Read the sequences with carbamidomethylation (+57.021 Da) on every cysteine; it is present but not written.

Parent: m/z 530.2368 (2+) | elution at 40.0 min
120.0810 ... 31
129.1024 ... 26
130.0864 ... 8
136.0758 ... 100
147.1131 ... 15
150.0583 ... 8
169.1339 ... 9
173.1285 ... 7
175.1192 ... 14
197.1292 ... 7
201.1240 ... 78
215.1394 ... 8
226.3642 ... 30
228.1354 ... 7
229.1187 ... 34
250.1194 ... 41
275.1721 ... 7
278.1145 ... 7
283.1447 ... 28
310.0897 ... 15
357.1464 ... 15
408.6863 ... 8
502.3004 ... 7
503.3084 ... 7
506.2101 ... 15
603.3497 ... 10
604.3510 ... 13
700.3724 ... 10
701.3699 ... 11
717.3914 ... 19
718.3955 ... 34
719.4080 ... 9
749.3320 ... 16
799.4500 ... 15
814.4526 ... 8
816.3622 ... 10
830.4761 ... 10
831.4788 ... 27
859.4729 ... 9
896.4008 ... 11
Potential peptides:
1) YFDKPVCM [probable]
PTMs: only the fixed ones
Formula: C48H70N10O13S2
Calculated mass: 1058.4565 Da
Error: +2.4 ppm
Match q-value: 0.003
From protein: TBC1 domain family member 9 (TBC1D9, Q6ZT07)
Position in protein: 1229-1236
Protein's organism: Homo sapiens
Precursor neutral mass: 1058.459 Da
Termini: one end was not made by the enzyme
Order not shown by the fragments: D3-K4, P5-V6
Peak identities:
ion	m/z
imm. F	120.0810
imm. Y	136.0758
y1+	150.0583
a2+	283.1447
y2+	310.0897
y4+	506.2101
y6+	749.3320
y7+	896.4008

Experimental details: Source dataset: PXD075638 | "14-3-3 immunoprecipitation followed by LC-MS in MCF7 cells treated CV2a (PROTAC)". Sample organism: Homo sapiens. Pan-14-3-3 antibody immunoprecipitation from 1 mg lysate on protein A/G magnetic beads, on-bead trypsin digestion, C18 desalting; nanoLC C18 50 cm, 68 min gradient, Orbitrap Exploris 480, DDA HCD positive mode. Recorded for this sample: strain: MCF7; material: cells; extract: pan-14-3-3 immunoprecipitation. The digest was prepared with trypsin. Acquisition: HCD on Orbitrap Exploris 480.